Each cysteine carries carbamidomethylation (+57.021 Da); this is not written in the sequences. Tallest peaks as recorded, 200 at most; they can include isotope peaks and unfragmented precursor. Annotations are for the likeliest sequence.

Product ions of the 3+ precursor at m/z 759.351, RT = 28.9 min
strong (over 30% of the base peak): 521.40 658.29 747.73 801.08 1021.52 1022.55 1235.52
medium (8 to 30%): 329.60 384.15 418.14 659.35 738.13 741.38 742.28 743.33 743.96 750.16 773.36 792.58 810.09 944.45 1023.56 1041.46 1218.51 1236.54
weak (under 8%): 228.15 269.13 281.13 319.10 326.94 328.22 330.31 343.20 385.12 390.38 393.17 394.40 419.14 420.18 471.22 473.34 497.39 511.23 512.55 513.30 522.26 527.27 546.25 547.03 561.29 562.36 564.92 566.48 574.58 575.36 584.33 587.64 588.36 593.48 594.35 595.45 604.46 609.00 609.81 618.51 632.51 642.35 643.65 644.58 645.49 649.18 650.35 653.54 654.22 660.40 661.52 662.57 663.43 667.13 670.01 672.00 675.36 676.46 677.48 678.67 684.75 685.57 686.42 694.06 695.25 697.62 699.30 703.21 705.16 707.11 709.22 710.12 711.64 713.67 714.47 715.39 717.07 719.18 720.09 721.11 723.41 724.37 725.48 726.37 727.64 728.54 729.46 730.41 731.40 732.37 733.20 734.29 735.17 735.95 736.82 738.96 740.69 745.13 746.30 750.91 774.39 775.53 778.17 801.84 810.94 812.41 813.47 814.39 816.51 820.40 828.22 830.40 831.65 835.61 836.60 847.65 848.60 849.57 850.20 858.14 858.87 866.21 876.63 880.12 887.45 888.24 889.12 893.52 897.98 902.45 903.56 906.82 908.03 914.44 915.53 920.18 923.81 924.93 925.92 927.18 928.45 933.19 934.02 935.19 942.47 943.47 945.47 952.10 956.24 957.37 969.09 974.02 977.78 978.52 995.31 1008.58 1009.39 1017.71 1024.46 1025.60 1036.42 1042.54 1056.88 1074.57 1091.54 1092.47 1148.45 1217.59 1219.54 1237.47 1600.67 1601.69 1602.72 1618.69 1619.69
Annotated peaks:
- y6, 658.29
- y10^2, 521.40
- b16-18^2, 801.08
- b12, 1235.52
- b12 M+1, 1236.54
- y6 M+1, 659.35
- y9 or b9, 944.45
- b16^2, 810.09
- y10, 1041.46
- y7 or b7, 773.36
- y6^2, 329.60
- b12-17, 1218.51
- b10, 1091.54
- y5, 561.29
- y10 M+1, 1042.54
- b11, 1148.45
- b16, 1618.69
- y3, 393.17
- b10 M+1, 1092.47
- b4, 473.34
- y8, 887.45
- b5, 588.36
- b8, 830.40
- y5 M+1, 562.36
- b12-17 M+1, 1219.54
Leading candidate: YPLVDGQGNFGSPGNDPPAAM(+15.99)R
How sure: very high
PTMs: oxidation on M21
Molecular formula: C98H146N28O33S
Calculated monoisotopic mass: 2275.0328 Da
Intensity explained: 35%
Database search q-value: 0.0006
Neutral mass: 2275.031 Da
Order taken from the database: Y1-V4, G6-G8, N9-F10, P13-G14, N15-D16, P18-A19, A20-R22

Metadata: Material from Mycobacterium tuberculosis variant bovis BCG was analysed. Sample details: strain: BCG; material: membrane vesicles; extract: SDS-PAGE in-gel tryptic digest. The protein sample was treated with trypsin for digestion. Instrument: LTQ Orbitrap Velos Pro. MS2 resolution: low (0.5 m/z tolerance).